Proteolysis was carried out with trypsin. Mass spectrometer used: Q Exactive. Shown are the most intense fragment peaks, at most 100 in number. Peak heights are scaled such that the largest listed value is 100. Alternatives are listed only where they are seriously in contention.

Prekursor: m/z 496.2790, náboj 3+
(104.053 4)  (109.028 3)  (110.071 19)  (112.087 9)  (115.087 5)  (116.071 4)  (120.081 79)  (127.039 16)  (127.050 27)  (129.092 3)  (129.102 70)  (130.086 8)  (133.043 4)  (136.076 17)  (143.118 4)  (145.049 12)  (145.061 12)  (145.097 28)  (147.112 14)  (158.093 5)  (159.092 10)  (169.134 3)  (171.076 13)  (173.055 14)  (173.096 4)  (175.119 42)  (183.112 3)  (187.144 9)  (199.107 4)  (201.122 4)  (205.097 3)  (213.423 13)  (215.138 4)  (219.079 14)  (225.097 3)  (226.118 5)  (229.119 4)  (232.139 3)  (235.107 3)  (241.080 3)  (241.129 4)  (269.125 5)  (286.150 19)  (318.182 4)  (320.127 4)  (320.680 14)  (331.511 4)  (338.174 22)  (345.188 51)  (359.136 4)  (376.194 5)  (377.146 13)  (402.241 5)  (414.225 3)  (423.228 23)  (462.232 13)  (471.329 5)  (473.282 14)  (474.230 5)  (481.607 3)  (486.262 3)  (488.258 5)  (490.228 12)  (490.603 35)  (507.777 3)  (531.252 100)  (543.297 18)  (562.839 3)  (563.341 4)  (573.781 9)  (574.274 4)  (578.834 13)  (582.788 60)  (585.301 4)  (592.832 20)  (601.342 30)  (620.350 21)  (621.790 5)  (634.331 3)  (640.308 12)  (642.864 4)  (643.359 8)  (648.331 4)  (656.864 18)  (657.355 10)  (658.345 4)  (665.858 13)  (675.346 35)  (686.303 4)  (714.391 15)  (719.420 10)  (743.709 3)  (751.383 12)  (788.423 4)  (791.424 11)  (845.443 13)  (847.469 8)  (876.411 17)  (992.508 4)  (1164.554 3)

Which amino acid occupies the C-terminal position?
R, that is, arginine.

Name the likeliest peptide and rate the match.
1. REPTRQVFAVQR - 99%

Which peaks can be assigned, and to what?
imm(F) 120.081
y1 175.119
parent-NH3(3+) 490.603
y10(2+) 601.342
y5 620.350
b10(2+) 592.832
b2 286.150
b11(2+) 656.864
b9(2+) 543.297
y4 473.282
b5(2+) 320.680
y11(2+) 665.858
b6-NH3 751.383
y6 719.420
y11-NH3(2+) 657.355
imm(R-NH3) 112.087
y7 847.469
y1-NH3 158.093
b2-NH3 269.125
y3 402.241
b6-NH3(2+) 376.194
internal VFA 318.182
b8(2+) 507.777